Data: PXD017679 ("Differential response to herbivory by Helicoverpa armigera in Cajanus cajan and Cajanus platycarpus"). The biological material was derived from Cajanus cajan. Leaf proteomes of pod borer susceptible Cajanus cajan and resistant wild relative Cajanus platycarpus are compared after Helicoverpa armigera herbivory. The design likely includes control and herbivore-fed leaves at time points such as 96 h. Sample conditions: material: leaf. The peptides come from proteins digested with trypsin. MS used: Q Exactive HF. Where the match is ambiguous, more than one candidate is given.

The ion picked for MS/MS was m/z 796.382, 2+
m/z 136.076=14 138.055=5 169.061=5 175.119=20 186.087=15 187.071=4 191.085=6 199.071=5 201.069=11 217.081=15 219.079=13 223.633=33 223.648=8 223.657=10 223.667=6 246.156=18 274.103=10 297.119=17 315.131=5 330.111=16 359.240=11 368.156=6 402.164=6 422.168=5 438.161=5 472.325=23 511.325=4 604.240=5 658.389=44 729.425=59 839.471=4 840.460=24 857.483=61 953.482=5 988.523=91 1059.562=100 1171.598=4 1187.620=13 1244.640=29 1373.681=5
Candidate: MSEGQAMQAGELIAR
Estimated confidence: very strong, 99%
PTMs: none | Elemental formula: C64H110N20O23S2 | Theoretical neutral mass: 1590.7494 Da | Matched intensity: 86% | Cleavages seen: 12 of 14 | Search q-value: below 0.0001 | Observed mass: 1590.749 Da | Stretches of unproven order: M1-S2, G10-E11
What each peak is:
m/z 136.076=14(?) 138.055=5(?) 169.061=5(EG-H2O internal) 175.119=20(y1) 186.087=15(GQ internal) 187.071=4(EG internal) 191.085=6(a2) 199.071=5(SE-H2O internal) 201.069=11(b2-H2O) 217.081=15(SE internal) 219.079=13(b2) 223.633=33(?) 223.648=8(?) 223.657=10(?) 223.667=6(?) 246.156=18(y2) 274.103=10(SEG internal) 297.119=17(EGQ-H2O internal) 315.131=5(EGQ internal) 330.111=16(b3-H2O) 359.240=11(y3) 368.156=6(?) 402.164=6(SEGQ internal) 422.168=5(?) 438.161=5(?) 472.325=23(y4) 511.325=4(?) 604.240=5(b6) 658.389=44(y6) 729.425=59(y7) 839.471=4(y8-H2O) 840.460=24(y8-NH3) 857.483=61(y8) 953.482=5(?) 988.523=91(y9) 1059.562=100(y10) 1171.598=4(?) 1187.620=13(y11) 1244.640=29(y12) 1373.681=5(y13)